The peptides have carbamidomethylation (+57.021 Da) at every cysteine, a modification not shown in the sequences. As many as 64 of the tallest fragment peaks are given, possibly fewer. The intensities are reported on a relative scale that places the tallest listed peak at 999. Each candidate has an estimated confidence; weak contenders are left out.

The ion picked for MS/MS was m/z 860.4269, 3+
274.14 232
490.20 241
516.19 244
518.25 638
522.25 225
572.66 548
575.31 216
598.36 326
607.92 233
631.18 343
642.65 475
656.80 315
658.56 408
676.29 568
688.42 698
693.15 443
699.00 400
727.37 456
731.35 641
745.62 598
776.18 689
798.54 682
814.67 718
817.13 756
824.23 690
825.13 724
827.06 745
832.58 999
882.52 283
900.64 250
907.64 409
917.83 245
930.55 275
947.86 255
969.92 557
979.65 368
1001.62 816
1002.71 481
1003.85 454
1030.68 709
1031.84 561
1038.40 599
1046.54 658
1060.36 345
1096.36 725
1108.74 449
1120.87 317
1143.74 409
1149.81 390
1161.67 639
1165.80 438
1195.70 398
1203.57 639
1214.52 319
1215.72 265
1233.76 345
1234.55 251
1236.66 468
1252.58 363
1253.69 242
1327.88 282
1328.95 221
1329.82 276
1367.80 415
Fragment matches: 274.14 -> y(2), 516.19 -> b(10)²⁺, 518.25 -> y(4), 575.31 -> b(5), 607.92 -> b(12)²⁺, 688.42 -> y(6), 693.15 -> b(14)²⁺, 745.62 -> y(7), 825.13 -> y(16)²⁺, 832.58 -> y(8), 917.83 -> b(18)²⁺, 979.65 -> y(9), 1030.68 -> b(10), 1046.54 -> y(21)²⁺, 1096.36 -> b(22)²⁺, 1108.74 -> y(10), 1143.74 -> b(11), 1195.70 -> y(11), 1203.57 -> b(24)²⁺, 1233.76 -> y(24)²⁺, 1252.58 -> y(12), 1253.69 -> y(12) 13C, 1327.88 -> b(13), 1328.95 -> b(13) 13C
Best candidate: LTCISPTSAVIALGSEM(ox)SGGIEDVR
Estimated confidence: 0.99
Elemental formula: C107H183N29O40S2 | Calculated monoisotopic mass: 2578.2619 Da | Intensity explained: 38% | Bond coverage: 18 of 24 | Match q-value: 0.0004 | Neutral mass: 2578.259 Da | Order not shown by the fragments: T2-I4, P6-A9, G20-I21

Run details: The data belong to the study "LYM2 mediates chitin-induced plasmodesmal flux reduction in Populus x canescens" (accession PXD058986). The sample was prepared from Populus tremula x Populus alba. The sample: strain: INRA 717-1B4; material: leaf; extract: chitin bead affinity pull-down, SDS-PAGE gel slice in-gel tryptic digest. Digested with trypsin. Spectra from LTQ Orbitrap Velos. MS2 resolution: low (0.5 m/z tolerance).